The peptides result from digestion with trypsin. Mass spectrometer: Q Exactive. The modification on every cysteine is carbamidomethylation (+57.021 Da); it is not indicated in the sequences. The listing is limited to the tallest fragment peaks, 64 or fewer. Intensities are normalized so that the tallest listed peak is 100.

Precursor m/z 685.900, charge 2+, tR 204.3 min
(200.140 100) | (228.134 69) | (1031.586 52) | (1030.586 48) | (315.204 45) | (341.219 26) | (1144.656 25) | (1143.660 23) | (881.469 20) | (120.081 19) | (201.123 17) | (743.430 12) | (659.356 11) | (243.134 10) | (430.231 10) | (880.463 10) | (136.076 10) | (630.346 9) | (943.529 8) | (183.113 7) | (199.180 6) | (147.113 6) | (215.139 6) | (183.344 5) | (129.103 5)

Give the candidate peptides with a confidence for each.
NLISSLLTVDPAK 99%

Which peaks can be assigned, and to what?
129.103 -> y1-H2O | 147.113 -> y1 | 200.140 -> a2 | 201.123 -> y2-NH3 | 215.139 -> int. LT | 228.134 -> b2 | 315.204 -> y3 | 341.219 -> b3 | 430.231 -> y4 | 630.346 -> y6 | 743.430 -> y7 | 1030.586 -> y10 | 1031.586 -> y10 M+1 | 1143.660 -> y11 | 1144.656 -> y11 M+1

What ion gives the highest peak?
The ion a2 gives the peak at m/z 200.140; it corresponds to the first 2 residues (NL), charge 1+, minus CO.

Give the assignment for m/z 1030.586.
That peak, m/z 1030.586, is y10: the last 10 residues (SSLLTVDPAK), charge 1+.

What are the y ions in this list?
y1, y3, y4, y6, y7, y10 and y11.